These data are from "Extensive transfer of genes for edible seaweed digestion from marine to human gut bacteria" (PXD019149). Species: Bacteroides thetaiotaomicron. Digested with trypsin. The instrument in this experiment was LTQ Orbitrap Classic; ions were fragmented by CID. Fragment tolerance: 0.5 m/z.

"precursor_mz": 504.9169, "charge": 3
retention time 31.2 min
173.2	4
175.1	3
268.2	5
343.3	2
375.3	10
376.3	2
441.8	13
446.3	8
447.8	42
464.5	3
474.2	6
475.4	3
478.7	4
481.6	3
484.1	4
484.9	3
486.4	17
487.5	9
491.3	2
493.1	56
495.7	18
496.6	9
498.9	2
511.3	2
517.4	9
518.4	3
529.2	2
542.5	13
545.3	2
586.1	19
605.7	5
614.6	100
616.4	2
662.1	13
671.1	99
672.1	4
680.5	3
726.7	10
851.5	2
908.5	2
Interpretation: ATIGSVGNSDHGLER
Estimated confidence: confident
Mods: none
Formula: C61H101N21O24
Mass error: -2.6 ppm
Intensity explained: 74%
Bonds covered: 9 of 14
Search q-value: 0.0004
Protein match: Large ribosomal subunit protein uL2 (rplB, Q8A479)
Residues: 190-204
Species: Bacteroides thetaiotaomicron
Measured neutral mass: 1511.729 Da
Residues whose order the peaks leave open: N8-H11, G12-E14
Fragment ions:
173.2	4 = b2
175.1	3 = y1
268.2	5 = b3-H2O
343.3	2 = b4
375.3	10 = ?
376.3	2 = ?
441.8	13 = y13-H2O+++
446.3	8 = ?
447.8	42 = y13+++
464.5	3 = y8++
474.2	6 = y4
475.4	3 = ?
478.7	4 = ?
481.6	3 = y14+++
484.1	4 = ?
484.9	3 = ?
486.4	17 = ?
487.5	9 = ?
491.3	2 = ?
493.1	56 = y9++
495.7	18 = ?
496.6	9 = ?
498.9	2 = precursor-H2O+++
511.3	2 = ?
517.4	9 = ?
518.4	3 = ?
529.2	2 = b6
542.5	13 = y10++
545.3	2 = ?
586.1	19 = y11++ or b7
605.7	5 = ?
614.6	100 = y12++
616.4	2 = ?
662.1	13 = y13-H2O++ or y13-NH3++
671.1	99 = y13++
672.1	4 = ?
680.5	3 = ?
726.7	10 = ?
851.5	2 = ?
908.5	2 = ?